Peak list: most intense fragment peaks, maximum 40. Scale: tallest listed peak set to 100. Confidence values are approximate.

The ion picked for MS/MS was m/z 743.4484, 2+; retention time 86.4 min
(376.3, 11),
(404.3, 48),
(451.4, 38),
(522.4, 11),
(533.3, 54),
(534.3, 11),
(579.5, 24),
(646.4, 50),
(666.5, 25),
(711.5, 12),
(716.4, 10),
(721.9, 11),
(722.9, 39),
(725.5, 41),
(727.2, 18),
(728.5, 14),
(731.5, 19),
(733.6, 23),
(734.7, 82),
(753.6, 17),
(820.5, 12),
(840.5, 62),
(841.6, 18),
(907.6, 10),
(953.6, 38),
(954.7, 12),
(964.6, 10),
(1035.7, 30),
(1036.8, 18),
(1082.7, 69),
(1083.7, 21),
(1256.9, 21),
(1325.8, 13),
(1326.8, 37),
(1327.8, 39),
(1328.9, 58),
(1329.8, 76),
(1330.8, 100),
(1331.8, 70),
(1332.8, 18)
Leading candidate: (tmtpro)-VEISSSGAK(tmtpro), very high, 99%
Modified residues: a TMTpro tag on the N-terminus and a TMTpro tag on K9
Theoretical neutral mass: 1484.8696 Da
Precursor mass error: +8.5 ppm
Share of listed intensity explained: 54%
Cleavages seen: 8 of 8
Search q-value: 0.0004
Protein's organism: Homo sapiens
Precursor neutral mass: 1484.882 Da
Residues whose order the peaks leave open: none
Peaks accounted for:
m/z 376.3: a1
m/z 404.3: b1
m/z 451.4: y1
m/z 522.4: y2
m/z 533.3: b2
m/z 534.3: b2+i
m/z 579.5: y3
m/z 646.4: b3
m/z 666.5: y4
m/z 733.6: b4
m/z 734.7: precursor-H2O²⁺
m/z 753.6: y5
m/z 820.5: b5
m/z 840.5: y6
m/z 841.6: y6+i
m/z 907.6: b6
m/z 953.6: y7
m/z 954.7: y7+i
m/z 964.6: b7
m/z 1035.7: b8
m/z 1036.8: b8+i
m/z 1082.7: y8
m/z 1083.7: y8+i

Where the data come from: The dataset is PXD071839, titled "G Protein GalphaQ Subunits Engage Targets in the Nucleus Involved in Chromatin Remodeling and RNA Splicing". Sample from Homo sapiens. Proteins were subjected to digestion with trypsin. The instrument in this experiment was Orbitrap Fusion; ions were fragmented by CID. Low-resolution MS/MS; allow 0.5 m/z on fragment masses.